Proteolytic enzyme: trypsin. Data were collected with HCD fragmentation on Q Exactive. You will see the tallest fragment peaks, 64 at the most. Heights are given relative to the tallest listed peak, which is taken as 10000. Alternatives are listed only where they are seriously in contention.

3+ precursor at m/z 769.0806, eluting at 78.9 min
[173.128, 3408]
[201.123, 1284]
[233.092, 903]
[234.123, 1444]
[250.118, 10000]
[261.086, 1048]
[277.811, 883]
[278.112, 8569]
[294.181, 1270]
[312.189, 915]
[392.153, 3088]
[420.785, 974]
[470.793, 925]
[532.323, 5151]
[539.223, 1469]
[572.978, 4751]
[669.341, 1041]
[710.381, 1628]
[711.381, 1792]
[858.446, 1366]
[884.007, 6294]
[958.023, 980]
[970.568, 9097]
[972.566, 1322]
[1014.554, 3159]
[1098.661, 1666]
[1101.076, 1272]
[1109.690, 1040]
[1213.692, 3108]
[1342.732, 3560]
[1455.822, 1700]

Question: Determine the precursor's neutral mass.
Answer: Evaluating 3 × (m/z − 1.00728) gives 2304.220 Da.

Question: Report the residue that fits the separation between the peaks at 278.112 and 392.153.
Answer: The match is asparagine (N): gap 114.041, residue mass 114.043.

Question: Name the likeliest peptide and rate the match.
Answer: NYNFPTLLEDKPILDFLPR (very strong)

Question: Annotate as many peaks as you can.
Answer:
a2	250.118
y8	970.568
b2	278.112
y15(2+)	884.007
y4	532.323
y11	1342.732
y17(2+)	1014.554
y10	1213.692
b3	392.153
y12	1455.822
y9	1098.661
b4	539.223
int. PTL-H2O	294.181
b2-NH3	261.086
int. PTLLED	669.341
int. PTL	312.189

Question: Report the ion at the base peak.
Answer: The annotation at m/z 250.118 is a2, which stands for the first 2 residues (NY), charge 1+, minus CO.

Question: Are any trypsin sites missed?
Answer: No.

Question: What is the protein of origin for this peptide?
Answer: GTPase-interacting component 2 (GIC2, Q06648), residues 289 to 307.

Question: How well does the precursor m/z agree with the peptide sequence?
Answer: The computed m/z is 769.0791; the error is therefore +2.0 ppm.